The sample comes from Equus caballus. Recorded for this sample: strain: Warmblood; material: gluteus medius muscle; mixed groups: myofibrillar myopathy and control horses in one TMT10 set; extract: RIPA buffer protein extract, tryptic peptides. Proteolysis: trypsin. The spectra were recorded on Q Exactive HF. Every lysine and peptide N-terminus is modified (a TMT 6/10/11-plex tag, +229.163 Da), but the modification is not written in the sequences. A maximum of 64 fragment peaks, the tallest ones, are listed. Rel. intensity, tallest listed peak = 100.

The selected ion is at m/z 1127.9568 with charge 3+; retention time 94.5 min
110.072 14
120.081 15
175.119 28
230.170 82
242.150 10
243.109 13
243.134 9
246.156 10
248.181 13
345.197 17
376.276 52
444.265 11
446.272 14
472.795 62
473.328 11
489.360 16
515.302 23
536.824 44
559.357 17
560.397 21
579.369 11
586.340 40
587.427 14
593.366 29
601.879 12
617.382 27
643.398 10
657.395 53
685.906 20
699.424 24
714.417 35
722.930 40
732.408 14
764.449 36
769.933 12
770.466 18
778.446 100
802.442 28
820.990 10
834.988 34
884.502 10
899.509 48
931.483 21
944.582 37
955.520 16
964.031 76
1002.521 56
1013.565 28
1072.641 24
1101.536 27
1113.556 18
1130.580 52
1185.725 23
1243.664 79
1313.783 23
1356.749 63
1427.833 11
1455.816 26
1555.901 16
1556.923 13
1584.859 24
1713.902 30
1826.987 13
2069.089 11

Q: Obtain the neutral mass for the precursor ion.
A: Taking the proton mass 1.00728 off the m/z and then multiplying by 3 gives 3380.849 Da.

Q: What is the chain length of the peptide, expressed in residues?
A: Peptide length = 26 residues.

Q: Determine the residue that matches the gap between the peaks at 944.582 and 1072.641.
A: Gap of 128.059 observed, consistent with residue mass 128.059 for glutamine (Q).

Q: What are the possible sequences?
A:
1) KLEDQLQGGQIEEVILQAENELSLAR - 0.99

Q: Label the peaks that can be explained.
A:
y1 175.119
y2 246.156
y4 446.272
y5 559.357
y7 802.442
y8 931.483
y9 1002.521
y10 1130.580
y11 1243.664
y12 1356.749
y13 1455.816
y14 1584.859
y15 1713.902
y16 1826.987
y19 2069.089
b1 587.427
b4 944.582
b4(2+) 472.795
b5 1072.641
b5(2+) 536.824
b6 1185.725
b6(2+) 593.366
b7 1313.783
b7(2+) 657.395
b8(2+) 685.906
b9 1427.833
b9(2+) 714.417
b10(2+) 778.446
b11(2+) 834.988
b12(2+) 899.509
b13(2+) 964.031
b14(2+) 1013.565
y10-NH3 1113.556
b10-NH3(2+) 769.933
b13-NH3(2+) 955.520
internal QL 242.150
internal QGG 243.109
internal LE 243.134
cleaved tag 230.170

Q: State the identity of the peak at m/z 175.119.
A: m/z 175.119 is assigned as y1, that is, the last residue (R), charge 1+.